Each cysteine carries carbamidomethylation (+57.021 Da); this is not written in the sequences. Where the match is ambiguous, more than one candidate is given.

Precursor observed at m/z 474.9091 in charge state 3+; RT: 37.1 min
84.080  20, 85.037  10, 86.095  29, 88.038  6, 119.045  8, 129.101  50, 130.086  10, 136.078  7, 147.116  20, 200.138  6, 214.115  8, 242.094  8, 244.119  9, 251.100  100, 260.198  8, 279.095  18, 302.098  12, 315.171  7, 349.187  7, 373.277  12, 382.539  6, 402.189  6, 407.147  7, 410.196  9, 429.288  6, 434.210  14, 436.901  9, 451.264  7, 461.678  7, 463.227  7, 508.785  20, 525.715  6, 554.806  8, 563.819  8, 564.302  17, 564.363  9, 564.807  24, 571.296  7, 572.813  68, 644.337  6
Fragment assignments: 251.100 a2, 572.813 y10++, 129.101 y1-H2O, 86.095 imm(L/I), 564.807 y10-NH3++ M+1, 508.785 y9++, 84.080 imm(K-NH3), 279.095 b2, 564.302 y10-NH3++, 373.277 y3, 130.086 y1-NH3, 260.198 y2, 563.819 y10-H2O++, 407.147 b3, 136.078 imm(Y), 451.264 y8++, 525.715 b9++, 200.138 KA internal, 88.038 a1
Match: DYQDDKADVILK
Assignment confidence: 90%
Precursor error: +1.2 ppm
Intensity explained: 70%
Bonds covered: 5 of 11
Protein: Eukaryotic translation initiation factor 4C (L484_004042, W9RA44)
Protein positions: 83-94
Precursor neutral mass: 1421.705 Da
Order taken from the database: D1-Y2, D5-V9, L11-K12

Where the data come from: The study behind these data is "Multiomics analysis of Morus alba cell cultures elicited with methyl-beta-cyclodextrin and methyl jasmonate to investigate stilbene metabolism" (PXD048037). The sample was sourced from Morus alba. Enzymatic digestion was performed using trypsin. MS instrument: 6550 iFunnel Q-TOF LC/MS | fragmentation: CID.